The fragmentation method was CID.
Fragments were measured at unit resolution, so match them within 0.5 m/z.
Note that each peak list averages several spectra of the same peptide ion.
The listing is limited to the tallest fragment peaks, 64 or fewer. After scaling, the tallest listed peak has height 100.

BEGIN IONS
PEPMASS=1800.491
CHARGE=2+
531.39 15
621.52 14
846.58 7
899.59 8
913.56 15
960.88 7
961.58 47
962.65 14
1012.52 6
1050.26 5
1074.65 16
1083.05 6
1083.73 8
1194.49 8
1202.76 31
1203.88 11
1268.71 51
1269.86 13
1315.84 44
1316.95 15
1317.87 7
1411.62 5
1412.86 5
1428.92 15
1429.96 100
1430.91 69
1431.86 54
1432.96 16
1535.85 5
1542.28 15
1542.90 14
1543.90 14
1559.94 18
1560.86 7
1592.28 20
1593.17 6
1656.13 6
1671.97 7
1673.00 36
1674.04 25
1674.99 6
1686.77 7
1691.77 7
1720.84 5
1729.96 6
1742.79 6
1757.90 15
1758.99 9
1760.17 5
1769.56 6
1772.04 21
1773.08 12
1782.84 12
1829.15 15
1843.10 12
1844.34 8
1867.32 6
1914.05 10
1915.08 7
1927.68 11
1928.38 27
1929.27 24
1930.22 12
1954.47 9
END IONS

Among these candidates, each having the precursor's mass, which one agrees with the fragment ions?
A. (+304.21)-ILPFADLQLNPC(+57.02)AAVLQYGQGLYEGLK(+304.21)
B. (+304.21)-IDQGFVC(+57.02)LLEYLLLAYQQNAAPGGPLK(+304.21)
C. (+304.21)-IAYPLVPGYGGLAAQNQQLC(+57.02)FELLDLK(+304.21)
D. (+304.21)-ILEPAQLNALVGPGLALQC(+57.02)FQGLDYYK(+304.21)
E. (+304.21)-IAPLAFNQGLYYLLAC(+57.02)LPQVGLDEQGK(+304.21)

It's A: (+304.21)-ILPFADLQLNPC(+57.02)AAVLQYGQGLYEGLK(+304.21).

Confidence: 99%
Matched peaks:
531.39	b2
621.52	y3
846.58	b5
913.56	y5
961.58	b6
962.65	b6+i
1074.65	b7
1083.73	y7
1202.76	b8
1203.88	b8+i
1268.71	y9
1269.86	y9+i
1315.84	b9
1316.95	b9+i
1412.86	b10-NH3
1429.96	b10
1430.91	b10+i
1431.86	y10
1432.96	y10+i
1542.90	y11-NH3
1543.90	y11-NH3+i
1559.94	y11
1560.86	y11+i
1673.00	y12
1674.04	y12+i
1729.96	a13
1757.90	b13
1758.99	b13+i
1772.04	y13
1773.08	y13+i
1829.15	b14
1843.10	y14
1914.05	y15
1915.08	y15+i